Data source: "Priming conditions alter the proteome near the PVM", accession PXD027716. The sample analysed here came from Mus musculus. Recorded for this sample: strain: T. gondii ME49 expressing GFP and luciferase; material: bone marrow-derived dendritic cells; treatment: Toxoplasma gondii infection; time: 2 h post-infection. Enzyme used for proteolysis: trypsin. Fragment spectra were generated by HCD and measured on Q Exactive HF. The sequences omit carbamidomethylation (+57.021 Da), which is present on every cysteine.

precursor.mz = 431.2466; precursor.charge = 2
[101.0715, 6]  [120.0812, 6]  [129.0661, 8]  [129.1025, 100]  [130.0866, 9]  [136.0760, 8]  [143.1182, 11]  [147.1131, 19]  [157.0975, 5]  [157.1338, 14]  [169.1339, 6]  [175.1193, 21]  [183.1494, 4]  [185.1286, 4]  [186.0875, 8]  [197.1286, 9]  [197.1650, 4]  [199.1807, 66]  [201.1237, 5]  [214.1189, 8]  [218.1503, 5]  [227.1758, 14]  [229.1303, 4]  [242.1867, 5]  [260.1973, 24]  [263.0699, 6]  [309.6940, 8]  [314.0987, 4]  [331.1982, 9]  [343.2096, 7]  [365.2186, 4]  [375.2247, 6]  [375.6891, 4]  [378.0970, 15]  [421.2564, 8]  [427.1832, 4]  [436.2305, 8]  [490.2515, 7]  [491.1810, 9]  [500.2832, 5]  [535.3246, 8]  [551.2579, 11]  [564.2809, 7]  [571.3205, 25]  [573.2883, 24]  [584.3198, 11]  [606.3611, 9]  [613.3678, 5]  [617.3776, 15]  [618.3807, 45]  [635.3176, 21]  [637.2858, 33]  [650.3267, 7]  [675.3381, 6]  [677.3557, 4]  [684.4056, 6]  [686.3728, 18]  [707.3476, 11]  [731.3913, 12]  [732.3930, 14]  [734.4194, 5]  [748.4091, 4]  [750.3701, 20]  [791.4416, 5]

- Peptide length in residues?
  7 amino acid residues.

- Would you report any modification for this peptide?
  Affirmative: oxidation on M6.

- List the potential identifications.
  ILAIEM[Oxidation]R (near certain, 98%)

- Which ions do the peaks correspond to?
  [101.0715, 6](?)  [120.0812, 6](?)  [129.0661, 8](?)  [129.1025, 100](?)  [130.0866, 9](?)  [136.0760, 8](?)  [143.1182, 11](?)  [147.1131, 19](?)  [157.0975, 5](?)  [157.1338, 14](?)  [169.1339, 6](?)  [175.1193, 21](y1+)  [183.1494, 4](?)  [185.1286, 4](?)  [186.0875, 8](?)  [197.1286, 9](?)  [197.1650, 4](?)  [199.1807, 66](a2+)  [201.1237, 5](?)  [214.1189, 8](?)  [218.1503, 5](?)  [227.1758, 14](b2+)  [229.1303, 4](?)  [242.1867, 5](?)  [260.1973, 24](?)  [263.0699, 6](?)  [309.6940, 8](?)  [314.0987, 4](?)  [331.1982, 9](?)  [343.2096, 7](?)  [365.2186, 4](?)  [375.2247, 6](?)  [375.6891, 4](?)  [378.0970, 15](?)  [421.2564, 8](?)  [427.1832, 4](?)  [436.2305, 8](?)  [490.2515, 7](?)  [491.1810, 9](?)  [500.2832, 5](y4-CH4SO+)  [535.3246, 8](?)  [551.2579, 11](?)  [564.2809, 7](y4+)  [571.3205, 25](y5-CH4SO+)  [573.2883, 24](?)  [584.3198, 11](?)  [606.3611, 9](?)  [613.3678, 5](?)  [617.3776, 15](?)  [618.3807, 45](?)  [635.3176, 21](y5+)  [637.2858, 33](?)  [650.3267, 7](?)  [675.3381, 6](?)  [677.3557, 4](?)  [684.4056, 6](y6-CH4SO+)  [686.3728, 18](?)  [707.3476, 11](?)  [731.3913, 12](?)  [732.3930, 14](?)  [734.4194, 5](?)  [748.4091, 4](y6+)  [750.3701, 20](?)  [791.4416, 5](?)
Another precursor seems to contribute: LLM[Oxidation]DDLK, charge 2, m/z 432.23; its peaks: y1+ 147.1131, y2+ 260.1973, y3+ 375.2247, y4+ 490.2515, y5+ 637.2858, y6+ 750.3701